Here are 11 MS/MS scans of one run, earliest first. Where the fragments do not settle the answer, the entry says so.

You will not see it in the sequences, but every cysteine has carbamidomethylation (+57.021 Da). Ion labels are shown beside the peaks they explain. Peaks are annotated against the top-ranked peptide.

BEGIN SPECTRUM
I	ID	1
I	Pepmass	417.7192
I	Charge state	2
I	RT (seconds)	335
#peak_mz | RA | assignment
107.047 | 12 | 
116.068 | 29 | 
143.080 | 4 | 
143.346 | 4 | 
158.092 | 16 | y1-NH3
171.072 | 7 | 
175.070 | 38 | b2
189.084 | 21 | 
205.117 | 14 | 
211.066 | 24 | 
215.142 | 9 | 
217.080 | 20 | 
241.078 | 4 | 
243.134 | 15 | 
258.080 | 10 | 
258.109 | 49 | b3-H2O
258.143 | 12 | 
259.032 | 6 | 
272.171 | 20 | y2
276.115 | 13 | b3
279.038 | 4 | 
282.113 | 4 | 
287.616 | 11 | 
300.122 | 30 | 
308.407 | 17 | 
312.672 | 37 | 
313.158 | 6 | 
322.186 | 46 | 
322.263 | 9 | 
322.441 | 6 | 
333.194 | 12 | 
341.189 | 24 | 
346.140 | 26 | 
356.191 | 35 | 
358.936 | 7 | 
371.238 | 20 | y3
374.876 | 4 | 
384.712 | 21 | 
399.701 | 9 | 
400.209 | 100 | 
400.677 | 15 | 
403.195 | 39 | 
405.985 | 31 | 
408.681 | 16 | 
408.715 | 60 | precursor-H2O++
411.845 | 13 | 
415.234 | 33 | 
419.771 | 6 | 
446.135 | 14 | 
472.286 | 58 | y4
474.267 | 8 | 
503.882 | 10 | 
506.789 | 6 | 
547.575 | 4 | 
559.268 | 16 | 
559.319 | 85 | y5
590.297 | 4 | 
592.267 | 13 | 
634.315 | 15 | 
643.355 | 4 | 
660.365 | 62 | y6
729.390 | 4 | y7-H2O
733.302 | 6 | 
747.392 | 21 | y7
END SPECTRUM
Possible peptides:
1. SSTSTVPR (99%)
Calculated mass: 833.4243 Da; From protein: Electron transfer flavoprotein-ubiquinone oxidoreductase, mitochondrial (ETFDH, Q16134); Protein positions: 34-41; Species: Homo sapiens

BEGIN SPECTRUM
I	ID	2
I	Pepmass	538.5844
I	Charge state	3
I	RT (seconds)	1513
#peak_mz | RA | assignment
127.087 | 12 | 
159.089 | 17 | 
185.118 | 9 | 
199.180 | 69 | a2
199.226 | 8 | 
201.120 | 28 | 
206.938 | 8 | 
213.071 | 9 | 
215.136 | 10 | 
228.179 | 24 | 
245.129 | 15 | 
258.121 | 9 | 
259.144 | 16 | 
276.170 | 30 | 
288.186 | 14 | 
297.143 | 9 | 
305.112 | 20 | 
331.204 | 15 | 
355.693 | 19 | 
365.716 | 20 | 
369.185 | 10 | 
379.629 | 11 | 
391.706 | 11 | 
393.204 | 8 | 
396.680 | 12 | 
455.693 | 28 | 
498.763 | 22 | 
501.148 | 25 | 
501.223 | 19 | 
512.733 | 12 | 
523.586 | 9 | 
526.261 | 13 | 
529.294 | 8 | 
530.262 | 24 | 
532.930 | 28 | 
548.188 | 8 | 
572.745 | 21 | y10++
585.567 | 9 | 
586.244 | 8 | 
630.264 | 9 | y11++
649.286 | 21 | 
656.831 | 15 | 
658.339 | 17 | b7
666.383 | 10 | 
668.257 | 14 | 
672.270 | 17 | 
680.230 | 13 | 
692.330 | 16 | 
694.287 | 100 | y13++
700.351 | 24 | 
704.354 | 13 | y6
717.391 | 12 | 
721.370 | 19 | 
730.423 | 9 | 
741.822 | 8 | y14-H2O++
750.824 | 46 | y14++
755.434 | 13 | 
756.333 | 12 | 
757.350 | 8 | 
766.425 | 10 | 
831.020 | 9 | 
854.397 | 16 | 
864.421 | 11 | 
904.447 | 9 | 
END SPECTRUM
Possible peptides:
1. ILGADTSVDLEETGR with a potassium ion in place of a proton (+37.956 Da) (unlocalised) (25%)

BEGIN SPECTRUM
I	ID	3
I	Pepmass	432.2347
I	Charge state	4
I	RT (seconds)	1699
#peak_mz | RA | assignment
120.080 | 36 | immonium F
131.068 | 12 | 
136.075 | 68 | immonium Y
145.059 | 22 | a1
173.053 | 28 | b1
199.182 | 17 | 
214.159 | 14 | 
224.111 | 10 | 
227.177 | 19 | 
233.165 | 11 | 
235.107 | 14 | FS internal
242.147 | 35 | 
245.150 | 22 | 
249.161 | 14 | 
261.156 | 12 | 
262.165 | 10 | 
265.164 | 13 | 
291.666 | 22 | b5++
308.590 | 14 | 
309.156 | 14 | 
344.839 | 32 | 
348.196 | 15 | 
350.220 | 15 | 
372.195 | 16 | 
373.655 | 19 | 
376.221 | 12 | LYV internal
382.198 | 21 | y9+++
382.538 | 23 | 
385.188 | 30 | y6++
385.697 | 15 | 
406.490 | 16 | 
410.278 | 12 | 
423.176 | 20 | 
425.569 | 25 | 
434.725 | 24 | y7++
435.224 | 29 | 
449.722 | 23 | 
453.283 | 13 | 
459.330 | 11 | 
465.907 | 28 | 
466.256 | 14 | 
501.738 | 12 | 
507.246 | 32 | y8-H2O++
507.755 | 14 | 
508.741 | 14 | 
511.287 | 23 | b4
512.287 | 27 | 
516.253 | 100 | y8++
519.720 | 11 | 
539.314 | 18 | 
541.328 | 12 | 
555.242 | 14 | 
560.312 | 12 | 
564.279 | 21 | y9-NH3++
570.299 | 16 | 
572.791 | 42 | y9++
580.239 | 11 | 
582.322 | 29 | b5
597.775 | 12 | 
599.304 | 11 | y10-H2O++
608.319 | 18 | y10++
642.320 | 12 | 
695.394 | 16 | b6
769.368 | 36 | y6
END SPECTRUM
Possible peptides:
1. (carb)-EKPLALYVFSHNHK (15%)
2. EK(carb)PLALYVFSHNHK (10%)

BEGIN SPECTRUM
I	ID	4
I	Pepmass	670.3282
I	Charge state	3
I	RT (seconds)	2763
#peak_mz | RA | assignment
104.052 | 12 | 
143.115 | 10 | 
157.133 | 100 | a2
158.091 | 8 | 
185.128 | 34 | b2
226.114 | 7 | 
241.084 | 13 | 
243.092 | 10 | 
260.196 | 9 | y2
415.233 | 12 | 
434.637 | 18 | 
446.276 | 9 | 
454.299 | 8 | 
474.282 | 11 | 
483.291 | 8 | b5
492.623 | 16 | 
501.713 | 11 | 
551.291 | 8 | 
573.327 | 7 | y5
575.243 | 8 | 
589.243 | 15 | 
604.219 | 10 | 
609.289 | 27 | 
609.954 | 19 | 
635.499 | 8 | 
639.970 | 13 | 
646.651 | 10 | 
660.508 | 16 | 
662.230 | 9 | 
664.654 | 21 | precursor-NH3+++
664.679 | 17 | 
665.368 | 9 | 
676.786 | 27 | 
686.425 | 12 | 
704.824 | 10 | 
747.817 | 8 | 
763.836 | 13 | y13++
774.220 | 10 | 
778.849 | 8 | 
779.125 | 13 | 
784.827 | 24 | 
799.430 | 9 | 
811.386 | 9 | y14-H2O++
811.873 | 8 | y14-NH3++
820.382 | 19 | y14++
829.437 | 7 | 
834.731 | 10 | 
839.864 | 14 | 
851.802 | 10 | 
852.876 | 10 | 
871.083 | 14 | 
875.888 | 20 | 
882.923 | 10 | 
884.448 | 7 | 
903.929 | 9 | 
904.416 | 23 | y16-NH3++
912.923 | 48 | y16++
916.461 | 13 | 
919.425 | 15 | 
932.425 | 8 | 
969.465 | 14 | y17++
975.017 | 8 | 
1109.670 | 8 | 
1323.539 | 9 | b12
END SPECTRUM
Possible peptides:
1. ALNALCDGLIDELNQALK plus a calcium ion in place of two protons (+37.947 Da), site not determined (40%)

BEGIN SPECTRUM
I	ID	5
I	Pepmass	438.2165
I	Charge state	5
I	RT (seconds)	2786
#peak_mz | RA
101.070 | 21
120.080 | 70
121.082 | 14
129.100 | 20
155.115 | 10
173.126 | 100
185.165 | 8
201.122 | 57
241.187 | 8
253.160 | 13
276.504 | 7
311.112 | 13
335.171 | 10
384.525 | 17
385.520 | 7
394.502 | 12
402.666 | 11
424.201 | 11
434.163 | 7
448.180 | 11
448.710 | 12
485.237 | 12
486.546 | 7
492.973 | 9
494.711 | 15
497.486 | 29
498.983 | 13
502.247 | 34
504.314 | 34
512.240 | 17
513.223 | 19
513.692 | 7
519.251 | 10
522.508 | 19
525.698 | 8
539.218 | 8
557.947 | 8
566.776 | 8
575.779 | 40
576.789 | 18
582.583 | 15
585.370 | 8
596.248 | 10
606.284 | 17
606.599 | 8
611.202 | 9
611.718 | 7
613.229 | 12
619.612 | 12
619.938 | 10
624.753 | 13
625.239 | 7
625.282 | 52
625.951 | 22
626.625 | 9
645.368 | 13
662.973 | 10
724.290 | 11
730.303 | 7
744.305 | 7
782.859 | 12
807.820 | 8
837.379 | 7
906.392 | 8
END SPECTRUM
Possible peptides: no reliable match

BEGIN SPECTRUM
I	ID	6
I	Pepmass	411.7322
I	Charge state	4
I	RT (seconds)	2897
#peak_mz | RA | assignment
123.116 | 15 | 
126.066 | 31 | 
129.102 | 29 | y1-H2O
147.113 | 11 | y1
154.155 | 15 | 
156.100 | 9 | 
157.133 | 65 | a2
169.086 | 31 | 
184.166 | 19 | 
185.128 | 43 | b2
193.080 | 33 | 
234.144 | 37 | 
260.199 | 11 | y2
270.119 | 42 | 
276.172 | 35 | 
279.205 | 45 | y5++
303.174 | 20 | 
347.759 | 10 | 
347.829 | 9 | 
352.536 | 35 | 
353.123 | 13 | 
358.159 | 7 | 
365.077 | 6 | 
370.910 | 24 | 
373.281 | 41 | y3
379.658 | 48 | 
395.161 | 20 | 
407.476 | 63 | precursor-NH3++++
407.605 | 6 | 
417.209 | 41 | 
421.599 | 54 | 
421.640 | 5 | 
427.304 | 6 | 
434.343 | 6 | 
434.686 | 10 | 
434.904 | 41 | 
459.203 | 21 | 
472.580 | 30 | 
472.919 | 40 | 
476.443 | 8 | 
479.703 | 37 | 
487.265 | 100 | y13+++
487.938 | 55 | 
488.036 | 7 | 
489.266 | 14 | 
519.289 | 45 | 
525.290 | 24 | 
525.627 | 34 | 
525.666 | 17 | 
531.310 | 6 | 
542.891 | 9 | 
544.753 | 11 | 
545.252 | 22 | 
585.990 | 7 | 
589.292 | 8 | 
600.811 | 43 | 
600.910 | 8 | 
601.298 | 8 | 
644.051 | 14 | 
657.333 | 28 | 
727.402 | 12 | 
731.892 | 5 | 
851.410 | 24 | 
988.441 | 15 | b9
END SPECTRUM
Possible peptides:
1. ALTGHLEEVVLALLK with a calcium ion in place of two protons (+37.947 Da); the site is not settled (90%)
From protein: Annexin A1 (ANXA1, P04083); Protein positions: 99-113; Species: Homo sapiens

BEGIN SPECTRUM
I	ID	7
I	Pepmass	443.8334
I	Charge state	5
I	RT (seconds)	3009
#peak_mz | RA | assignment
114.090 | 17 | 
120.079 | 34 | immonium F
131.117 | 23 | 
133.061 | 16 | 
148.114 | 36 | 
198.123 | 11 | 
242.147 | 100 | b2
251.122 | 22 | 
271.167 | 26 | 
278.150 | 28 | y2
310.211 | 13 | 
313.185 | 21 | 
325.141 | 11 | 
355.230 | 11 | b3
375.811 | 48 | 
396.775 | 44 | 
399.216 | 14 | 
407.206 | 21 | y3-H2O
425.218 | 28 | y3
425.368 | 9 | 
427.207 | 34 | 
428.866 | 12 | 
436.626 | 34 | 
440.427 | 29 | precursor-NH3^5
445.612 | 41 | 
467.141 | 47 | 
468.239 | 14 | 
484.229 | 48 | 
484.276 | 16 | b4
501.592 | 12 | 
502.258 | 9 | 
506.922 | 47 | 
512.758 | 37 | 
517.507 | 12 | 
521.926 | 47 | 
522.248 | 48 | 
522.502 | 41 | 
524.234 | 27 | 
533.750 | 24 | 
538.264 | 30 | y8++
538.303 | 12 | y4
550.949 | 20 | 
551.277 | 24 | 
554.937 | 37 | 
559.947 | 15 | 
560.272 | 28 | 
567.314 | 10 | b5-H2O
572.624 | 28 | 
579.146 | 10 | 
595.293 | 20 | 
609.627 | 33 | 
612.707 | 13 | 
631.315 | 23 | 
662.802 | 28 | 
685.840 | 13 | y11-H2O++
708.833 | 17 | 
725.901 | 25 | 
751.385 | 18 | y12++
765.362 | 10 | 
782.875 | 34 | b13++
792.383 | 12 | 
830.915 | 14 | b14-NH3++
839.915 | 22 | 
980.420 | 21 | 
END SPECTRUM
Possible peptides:
1. LQLETEIEALKEELLFMK + a potassium ion in place of a proton (+37.956 Da) (site open) (90%)
From protein: Keratin, type I cytoskeletal 18 (KRT18, P05783); Protein positions: 197-214; Species: Homo sapiens

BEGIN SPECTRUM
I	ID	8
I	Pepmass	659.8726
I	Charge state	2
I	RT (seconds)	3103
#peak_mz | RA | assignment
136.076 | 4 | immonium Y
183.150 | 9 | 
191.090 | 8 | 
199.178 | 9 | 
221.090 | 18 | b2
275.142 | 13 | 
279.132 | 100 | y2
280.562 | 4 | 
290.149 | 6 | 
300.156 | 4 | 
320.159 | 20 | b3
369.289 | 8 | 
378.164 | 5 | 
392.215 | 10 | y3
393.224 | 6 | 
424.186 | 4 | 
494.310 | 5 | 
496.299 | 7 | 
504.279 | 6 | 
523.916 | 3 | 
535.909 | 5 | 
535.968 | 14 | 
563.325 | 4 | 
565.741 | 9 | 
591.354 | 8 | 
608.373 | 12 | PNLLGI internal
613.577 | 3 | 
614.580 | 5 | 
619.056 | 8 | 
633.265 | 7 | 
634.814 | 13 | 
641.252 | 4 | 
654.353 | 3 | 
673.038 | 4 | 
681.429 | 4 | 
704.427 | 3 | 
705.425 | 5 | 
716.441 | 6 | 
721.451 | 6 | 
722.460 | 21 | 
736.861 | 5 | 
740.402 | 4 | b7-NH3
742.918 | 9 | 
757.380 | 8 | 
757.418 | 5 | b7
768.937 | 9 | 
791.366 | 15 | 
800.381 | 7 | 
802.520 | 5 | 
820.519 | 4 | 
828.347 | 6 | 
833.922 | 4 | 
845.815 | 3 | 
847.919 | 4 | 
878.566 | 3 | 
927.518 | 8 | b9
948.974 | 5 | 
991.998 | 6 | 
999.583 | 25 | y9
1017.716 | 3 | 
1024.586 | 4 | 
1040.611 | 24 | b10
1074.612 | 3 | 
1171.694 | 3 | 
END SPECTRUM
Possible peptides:
1. GYVPNLLGIIPY (60%)

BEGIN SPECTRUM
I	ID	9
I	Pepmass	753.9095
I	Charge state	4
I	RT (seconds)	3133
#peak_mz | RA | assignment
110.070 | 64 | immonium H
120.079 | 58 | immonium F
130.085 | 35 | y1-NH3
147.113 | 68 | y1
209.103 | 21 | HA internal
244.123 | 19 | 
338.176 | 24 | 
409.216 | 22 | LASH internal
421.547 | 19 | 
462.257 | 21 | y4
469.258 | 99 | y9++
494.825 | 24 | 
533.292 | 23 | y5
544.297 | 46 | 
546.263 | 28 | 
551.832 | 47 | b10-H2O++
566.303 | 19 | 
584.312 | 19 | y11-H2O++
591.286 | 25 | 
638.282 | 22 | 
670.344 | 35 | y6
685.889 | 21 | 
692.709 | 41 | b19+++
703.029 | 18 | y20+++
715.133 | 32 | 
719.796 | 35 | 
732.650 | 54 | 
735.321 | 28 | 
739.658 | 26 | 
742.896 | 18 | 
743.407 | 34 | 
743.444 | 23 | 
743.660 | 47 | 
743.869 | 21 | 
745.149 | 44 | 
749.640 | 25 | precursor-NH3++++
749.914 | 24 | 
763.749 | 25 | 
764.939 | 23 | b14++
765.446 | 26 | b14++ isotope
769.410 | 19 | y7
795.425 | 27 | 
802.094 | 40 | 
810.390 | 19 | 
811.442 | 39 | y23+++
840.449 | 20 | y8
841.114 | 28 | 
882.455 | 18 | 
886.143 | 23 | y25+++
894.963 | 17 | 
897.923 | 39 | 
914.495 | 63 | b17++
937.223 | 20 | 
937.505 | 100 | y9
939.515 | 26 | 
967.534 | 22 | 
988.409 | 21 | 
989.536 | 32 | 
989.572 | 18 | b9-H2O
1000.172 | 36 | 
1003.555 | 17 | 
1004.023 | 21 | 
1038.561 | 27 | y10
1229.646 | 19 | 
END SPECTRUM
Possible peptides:
1. (carb)-LLSHSLLVTLASHLPSDFTPAVHASLDK (25%)

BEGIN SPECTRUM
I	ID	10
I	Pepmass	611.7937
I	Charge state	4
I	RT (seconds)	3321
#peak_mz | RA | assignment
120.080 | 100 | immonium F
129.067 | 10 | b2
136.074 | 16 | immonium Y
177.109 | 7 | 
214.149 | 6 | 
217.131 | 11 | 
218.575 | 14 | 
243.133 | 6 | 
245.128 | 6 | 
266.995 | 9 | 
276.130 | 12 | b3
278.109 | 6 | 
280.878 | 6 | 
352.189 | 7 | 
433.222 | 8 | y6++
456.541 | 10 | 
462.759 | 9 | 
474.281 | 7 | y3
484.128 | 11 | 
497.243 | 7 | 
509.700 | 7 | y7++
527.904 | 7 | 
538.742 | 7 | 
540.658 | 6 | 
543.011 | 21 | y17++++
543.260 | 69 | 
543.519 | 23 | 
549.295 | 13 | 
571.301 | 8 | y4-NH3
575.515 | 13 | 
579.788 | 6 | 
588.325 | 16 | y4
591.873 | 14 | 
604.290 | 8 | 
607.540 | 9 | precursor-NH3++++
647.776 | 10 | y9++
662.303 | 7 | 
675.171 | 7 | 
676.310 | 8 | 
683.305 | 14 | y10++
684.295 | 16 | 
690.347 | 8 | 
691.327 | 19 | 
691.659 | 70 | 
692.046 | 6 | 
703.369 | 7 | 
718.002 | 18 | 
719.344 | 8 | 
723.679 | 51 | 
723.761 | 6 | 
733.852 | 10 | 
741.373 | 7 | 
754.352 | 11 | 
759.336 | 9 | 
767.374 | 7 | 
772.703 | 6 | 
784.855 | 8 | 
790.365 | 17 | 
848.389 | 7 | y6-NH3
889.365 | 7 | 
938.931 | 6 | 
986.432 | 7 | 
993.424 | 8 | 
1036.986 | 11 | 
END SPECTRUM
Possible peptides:
1. GAFPPVWNPIAYLDYNNLWR with a calcium ion in place of two protons (+37.947 Da); the site is not settled (40%)

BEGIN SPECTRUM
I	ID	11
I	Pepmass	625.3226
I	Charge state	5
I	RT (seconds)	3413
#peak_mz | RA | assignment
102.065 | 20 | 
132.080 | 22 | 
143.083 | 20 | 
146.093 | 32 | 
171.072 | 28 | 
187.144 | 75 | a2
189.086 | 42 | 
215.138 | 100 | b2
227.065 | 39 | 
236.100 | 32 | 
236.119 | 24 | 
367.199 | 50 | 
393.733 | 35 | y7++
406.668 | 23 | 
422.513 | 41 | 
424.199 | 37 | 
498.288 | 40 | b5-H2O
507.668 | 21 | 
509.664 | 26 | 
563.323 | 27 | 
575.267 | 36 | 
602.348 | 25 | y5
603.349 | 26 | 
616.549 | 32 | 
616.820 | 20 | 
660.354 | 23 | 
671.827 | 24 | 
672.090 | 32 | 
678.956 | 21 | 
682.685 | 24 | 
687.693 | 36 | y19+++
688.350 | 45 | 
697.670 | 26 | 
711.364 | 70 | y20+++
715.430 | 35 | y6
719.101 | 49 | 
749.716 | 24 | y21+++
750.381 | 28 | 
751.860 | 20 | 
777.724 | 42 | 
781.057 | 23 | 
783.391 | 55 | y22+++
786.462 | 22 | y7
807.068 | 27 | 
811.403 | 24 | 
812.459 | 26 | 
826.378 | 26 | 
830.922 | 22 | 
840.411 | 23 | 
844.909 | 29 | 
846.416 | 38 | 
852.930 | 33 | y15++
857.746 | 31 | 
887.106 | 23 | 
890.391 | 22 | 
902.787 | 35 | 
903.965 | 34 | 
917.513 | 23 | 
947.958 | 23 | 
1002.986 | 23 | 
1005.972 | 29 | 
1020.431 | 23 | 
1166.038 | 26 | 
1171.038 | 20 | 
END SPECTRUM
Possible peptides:
1. TLSTIATSTDAASVVHSTDLVVEAIVENLK + a potassium ion in place of a proton (+37.956 Da) (site open) (40%)

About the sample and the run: Source organism: Homo sapiens. Sample conditions: strain: HepaRG; material: differentiated HepaRG cells. Proteins were proteolysed with trypsin. Mass spectrometer: 6550 iFunnel Q-TOF LC/MS.